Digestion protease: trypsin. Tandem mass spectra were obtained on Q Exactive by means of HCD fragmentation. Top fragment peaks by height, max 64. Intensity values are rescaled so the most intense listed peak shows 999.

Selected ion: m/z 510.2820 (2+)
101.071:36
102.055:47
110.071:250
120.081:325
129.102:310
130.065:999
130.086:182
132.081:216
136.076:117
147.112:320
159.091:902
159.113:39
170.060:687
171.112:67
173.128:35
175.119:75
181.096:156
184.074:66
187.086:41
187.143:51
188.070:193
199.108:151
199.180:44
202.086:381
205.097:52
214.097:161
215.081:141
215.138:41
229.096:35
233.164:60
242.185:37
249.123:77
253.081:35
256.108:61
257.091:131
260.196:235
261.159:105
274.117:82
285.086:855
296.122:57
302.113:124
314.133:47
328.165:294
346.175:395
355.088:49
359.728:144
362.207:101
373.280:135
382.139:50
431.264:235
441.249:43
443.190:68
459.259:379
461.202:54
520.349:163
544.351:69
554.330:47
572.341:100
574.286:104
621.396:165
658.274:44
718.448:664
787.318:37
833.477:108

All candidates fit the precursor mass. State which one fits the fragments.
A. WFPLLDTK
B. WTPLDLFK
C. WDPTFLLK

Answer: C

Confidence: firm, 99%
Interpreted peaks: immonium W = 159.091, y6 = 718.448, PTF internal = 346.175, PTFL internal = 459.259, immonium F = 120.081, y1 = 147.112, y1-H2O = 129.102, PTF-H2O internal = 328.165, y2 = 260.196, y1-NH3 = 130.086, y5 = 621.396, y4 = 520.349, y6++ = 359.728, y3 = 373.280, b2 = 302.113, y7 = 833.477, TFL internal = 362.207, PTFLL internal = 572.341, a2 = 274.117, DPT-H2O internal = 296.122, DPTF internal = 461.202, DPT internal = 314.133, y2-H2O = 242.185